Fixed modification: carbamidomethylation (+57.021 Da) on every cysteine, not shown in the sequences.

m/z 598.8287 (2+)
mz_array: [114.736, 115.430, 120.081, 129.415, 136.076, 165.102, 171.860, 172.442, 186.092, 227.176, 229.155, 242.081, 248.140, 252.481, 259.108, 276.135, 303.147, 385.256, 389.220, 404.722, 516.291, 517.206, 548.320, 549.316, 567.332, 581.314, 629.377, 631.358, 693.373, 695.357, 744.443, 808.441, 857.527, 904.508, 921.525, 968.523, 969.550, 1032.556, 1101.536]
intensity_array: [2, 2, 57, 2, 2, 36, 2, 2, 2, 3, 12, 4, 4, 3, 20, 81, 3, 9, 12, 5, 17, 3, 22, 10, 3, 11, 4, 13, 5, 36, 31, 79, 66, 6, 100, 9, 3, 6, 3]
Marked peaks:
| m/z | ion |
|---|---|
| 120.081 | Imm-F |
| 136.076 | Imm-Y |
| 227.176 | int. IL |
| 229.155 | y_2 |
| 248.140 | a_2 |
| 259.108 | b_2-NH3 |
| 276.135 | b_2 |
| 385.256 | y_3 |
| 389.220 | b_3 |
| 404.722 | y_6²⁺ |
| 548.320 | y_4 |
| 631.358 | y_5-CH4SO |
| 695.357 | y_5 |
| 744.443 | y_6-CH4SO |
| 808.441 | y_6 |
| 857.527 | y_7-CH4SO |
| 904.508 | b_7-CH4SO |
| 921.525 | y_7 |
| 1032.556 | y_8-NH3 |
Peptide candidates: {"FQILM[Oxidation]YRPL": "99%"}
Modifications: oxidation on M5 | Elemental formula: C57H89N13O13S | Calculated monoisotopic mass: 1195.6424 Da | Mass error: +0.4 ppm | Explained intensity: 82% | Bond coverage: 6 of 8 | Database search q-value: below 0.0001 | Peptide ends: one end was not made by the enzyme | Order taken from the database: F1-Q2, P8-L9

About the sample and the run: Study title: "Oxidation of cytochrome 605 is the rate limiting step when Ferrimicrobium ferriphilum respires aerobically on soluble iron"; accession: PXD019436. Organism: Ferrimicrobium acidiphilum DSM 19497. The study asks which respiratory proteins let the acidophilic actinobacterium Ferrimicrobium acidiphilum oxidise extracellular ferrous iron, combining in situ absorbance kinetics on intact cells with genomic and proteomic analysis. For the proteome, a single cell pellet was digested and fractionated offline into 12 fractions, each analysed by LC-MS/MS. The peptides result from digestion with trypsin. Instrument used: Orbitrap Fusion. Fragmentation used: HCD.